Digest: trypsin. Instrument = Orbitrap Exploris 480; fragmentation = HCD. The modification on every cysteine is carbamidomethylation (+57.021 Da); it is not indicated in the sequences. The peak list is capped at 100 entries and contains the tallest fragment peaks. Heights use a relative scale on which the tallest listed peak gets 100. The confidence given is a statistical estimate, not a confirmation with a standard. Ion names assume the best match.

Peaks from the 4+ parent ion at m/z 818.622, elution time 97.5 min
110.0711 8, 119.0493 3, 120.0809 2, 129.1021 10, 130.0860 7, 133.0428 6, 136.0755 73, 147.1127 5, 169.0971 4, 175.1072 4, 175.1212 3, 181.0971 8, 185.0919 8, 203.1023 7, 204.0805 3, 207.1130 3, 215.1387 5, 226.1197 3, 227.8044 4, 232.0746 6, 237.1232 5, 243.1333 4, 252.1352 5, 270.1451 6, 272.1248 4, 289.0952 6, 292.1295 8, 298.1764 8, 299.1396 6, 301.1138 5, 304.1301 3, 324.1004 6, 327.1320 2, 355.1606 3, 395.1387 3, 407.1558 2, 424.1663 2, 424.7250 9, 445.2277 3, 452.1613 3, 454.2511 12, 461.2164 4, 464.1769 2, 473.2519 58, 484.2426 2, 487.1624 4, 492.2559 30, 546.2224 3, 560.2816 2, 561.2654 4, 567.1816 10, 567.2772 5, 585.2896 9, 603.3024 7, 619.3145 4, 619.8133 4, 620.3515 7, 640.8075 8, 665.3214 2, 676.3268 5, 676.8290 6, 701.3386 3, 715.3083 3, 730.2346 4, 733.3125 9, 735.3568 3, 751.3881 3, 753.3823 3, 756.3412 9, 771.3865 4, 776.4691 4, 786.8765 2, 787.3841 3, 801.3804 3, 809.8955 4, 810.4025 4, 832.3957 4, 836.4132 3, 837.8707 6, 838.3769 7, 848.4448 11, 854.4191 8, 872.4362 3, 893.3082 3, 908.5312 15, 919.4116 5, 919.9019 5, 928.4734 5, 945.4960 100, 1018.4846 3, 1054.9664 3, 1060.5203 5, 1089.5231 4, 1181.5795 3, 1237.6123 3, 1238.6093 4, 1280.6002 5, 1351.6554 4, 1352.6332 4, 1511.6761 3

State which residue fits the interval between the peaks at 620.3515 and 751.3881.
The step is 131.0366; methionine (M) has residue mass 131.0405 and matches it.

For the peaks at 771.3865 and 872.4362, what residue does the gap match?
They sit 101.0497 apart, and that matches threonine (T) (residue mass 101.0477).

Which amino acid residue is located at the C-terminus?
Arginine, R.

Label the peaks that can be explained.
133.0428 imm C(cam); 136.0755 imm Y; 169.0971 int(PA); 175.1072 a2; 175.1212 y1; 185.0919 b2-H2O; 203.1023 b2; 204.0805 int(CA-CO); 215.1387 int(TL); 232.0746 int(CA); 243.1333 int(LE); 252.1352 int(TPA-H2O); 270.1451 int(TPA); 272.1248 int(GDV); 289.0952 int(CAG); 292.1295 int(YQ); 298.1764 b3-H2O; 299.1396 int(YY-CO); 301.1138 int(QGD); 324.1004 int(YC); 327.1320 int(YY); 395.1387 int(YCA); 407.1558 int(AGYD); 424.7250 y7^2; 445.2277 b4; 452.1613 int(YCAG); 454.2511 int(PPMK); 464.1769 int(YQGD); 473.2519 y8^2; 484.2426 b5-H2O; 487.1624 int(YYC); 492.2559 y4; 561.2654 int(PATYQ); 585.2896 b6-H2O; 603.3024 b6; 620.3515 y5; 640.8075 y11^2; 676.3268 y12^2; 676.8290 y12^2 iso1; 751.3881 y6; 753.3823 b8-H2O; 756.3412 y13^2; 771.3865 b8; 837.8707 y14^2; 838.3769 y14^2 iso1; 848.4448 y7; 854.4191 b9-H2O; 872.4362 b9; 919.4116 y15^2; 928.4734 y8-NH3; 945.4960 y8; 1054.9664 y18^2; 1060.5203 y9; 1280.6002 y11; 1351.6554 y12; 1511.6761 y13

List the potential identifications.
TTLEGTPATYQGDVYYCAGYDPPMKPYGR (99%)

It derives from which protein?
Heme-binding protein 1 (Hebp1, Q9R257), residues 153 to 181.

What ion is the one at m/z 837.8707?
m/z 837.8707: y14^2, the last 14 residues (YCAGYDPPMKPYGR), charge 2+.

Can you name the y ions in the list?
y1, y4, y5, y6, y7, y8, y9, y11, y12, y13, y14, y15 and y18.

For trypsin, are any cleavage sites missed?
None were missed.